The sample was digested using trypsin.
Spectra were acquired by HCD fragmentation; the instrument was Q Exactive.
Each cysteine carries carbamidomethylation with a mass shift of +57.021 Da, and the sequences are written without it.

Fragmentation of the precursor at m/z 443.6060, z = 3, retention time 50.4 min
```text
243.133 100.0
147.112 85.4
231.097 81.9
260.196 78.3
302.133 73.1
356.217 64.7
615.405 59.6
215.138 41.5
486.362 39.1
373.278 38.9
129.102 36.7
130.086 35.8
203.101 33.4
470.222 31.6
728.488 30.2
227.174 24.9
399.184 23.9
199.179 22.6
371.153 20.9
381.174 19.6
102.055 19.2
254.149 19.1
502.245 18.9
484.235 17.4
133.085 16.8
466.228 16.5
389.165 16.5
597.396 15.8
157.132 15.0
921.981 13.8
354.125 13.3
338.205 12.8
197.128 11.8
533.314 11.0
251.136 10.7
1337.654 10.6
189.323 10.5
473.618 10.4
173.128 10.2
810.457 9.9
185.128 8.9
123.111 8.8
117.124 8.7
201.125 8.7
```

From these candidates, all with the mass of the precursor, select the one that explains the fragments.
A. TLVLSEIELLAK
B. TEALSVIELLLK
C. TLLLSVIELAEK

(B)

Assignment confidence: fairly confident, 95%
Peak annotations: int IE (243.133); y1 (147.112); b2 (231.097); y2 (260.196); b3 (302.133); int IEL (356.217); y5 (615.405); int IE-CO (215.138); y4 (486.362); y3 (373.278); y1-H2O (129.102); y1-NH3 (130.086); a2 (203.101); y6 (728.488); int LL (227.174); int LL-CO (199.179); E immonium (102.055); b5 (502.245); b5-H2O (484.235); y5-H2O (597.396); int AL-CO (157.132); int IEL-H2O (338.205); int AL (185.128)